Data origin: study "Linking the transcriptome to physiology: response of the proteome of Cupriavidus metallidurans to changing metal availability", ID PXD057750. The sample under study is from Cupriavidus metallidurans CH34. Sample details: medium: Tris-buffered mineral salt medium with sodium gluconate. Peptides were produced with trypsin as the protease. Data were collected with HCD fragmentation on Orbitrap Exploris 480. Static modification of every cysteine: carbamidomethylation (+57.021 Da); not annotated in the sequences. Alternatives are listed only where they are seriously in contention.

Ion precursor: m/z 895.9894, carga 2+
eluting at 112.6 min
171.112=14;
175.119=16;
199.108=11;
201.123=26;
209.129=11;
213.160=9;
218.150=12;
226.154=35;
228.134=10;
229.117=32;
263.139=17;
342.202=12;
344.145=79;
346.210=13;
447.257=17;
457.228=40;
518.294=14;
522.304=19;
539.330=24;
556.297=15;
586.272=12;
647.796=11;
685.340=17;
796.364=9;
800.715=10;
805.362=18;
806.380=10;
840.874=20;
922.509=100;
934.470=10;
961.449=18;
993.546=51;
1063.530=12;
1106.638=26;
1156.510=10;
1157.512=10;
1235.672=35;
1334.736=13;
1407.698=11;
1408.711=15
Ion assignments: 175.119 [y1+ +R] | 539.330 [y5+] | 922.509 [y9+] | 993.546 [y10+ +A] | 1106.638 [y11+ +I] | 1235.672 [y12+ +E] | 1334.736 [y13+ +V] | 229.117 [b2+ +DL] | 344.145 [b3+ +D] | 457.228 [b4+ +L] | 556.297 [b5+ +V] | 685.340 [b6+ +E] | 522.304 [y5-NH3+] | 1063.530 [b10-NH3+] | 201.123 [a2+] | 171.112 [int. VA] | 199.108 [int. TP] | 213.160 [int. LV] | 342.202 [int. LDL]
Leading candidate: DLDLVEIAPNATPPVAR, probability 0.99
Mods: none; Share of listed intensity explained: 65%; Bond coverage: 9 of 16; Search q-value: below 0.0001; Protein match: Translation initiation factor IF-3 (infC, Q1LP79); Location: 25-41; Organism: Cupriavidus metallidurans; Neutral mass: 1789.964 Da; Residues whose order the peaks leave open: D1-L2, P9-T12, P13-A16